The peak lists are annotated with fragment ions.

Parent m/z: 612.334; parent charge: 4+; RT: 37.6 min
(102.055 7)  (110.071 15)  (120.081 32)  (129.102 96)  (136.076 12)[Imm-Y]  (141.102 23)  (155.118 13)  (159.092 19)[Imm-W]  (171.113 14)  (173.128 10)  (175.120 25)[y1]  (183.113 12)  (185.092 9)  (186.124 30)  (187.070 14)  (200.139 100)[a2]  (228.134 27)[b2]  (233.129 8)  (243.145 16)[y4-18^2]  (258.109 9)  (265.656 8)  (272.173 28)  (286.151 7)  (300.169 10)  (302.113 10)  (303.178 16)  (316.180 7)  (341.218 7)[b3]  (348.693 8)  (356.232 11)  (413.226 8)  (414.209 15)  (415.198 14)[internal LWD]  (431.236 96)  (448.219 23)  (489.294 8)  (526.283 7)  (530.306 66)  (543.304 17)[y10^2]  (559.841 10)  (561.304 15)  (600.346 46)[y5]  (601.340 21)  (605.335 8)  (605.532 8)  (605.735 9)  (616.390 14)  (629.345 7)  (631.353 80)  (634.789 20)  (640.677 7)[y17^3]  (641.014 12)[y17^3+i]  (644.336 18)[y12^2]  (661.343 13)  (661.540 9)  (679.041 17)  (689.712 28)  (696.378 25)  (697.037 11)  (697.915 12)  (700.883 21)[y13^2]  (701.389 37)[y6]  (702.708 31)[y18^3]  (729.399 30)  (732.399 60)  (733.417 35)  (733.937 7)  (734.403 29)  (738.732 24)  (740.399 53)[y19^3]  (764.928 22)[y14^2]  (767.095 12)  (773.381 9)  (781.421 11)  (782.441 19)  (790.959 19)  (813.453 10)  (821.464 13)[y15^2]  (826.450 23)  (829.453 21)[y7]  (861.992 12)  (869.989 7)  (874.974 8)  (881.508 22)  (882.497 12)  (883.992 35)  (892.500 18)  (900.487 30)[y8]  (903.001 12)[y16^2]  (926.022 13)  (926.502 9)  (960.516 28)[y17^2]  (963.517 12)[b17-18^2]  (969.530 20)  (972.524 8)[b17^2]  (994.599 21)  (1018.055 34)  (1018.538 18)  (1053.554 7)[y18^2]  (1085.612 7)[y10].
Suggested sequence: NILWDYLKLSDGKAQTPQSIR [99%]
Intensity explained: 30%
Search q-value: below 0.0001
Species: Akkermansia muciniphila
Neutral mass: 2445.307 Da

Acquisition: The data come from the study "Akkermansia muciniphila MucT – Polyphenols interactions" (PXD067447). Source organism: Akkermansia muciniphila ATCC BAA-835. The sample: strain: MucT (ATCC BAA-835); material: cells; medium: basal medium; treatment: vehicle control; time: 21 h. The protease used was trypsin. Fragmentation by HCD; spectra measured on Orbitrap Exploris 480.